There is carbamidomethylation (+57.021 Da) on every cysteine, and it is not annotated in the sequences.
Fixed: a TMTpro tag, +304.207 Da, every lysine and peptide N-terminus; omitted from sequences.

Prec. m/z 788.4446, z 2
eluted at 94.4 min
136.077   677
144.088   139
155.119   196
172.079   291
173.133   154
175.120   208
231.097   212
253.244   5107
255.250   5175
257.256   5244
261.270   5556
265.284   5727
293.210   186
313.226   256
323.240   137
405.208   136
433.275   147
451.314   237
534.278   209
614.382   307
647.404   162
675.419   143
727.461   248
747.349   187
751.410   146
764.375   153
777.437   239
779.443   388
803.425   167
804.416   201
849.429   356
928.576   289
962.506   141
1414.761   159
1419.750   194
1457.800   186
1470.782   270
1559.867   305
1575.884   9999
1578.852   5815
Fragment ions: 451.314 = y1 | 614.382 = y2 | 727.461 = y3 | 534.278 = b2 | 849.429 = b5 | 962.506 = b6 | 779.443 = precursor-H2O++ | 1575.884 = precursor | 136.077 = imm(Y)
Sequences that fit:
- NDDSLLYK: 0.90
Modifications: only the fixed ones
Precursor error: -3.5 ppm
Bonds covered: 4 of 7
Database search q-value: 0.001
Precursor neutral mass: 1574.875 Da
Order not fixed by the main ion series: N1-D2, D3-L5

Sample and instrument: Sampled organism(s): Cricetulus griseus. Experimental condition: run type: fraction series; strain: CHO-K1 GS; material: cells; extract: tryptic peptides, high pH reversed-phase fraction; fraction: fraction 2. Enzymatic digestion was performed using trypsin. Measurements were performed with timsTOF Pro as the instrument.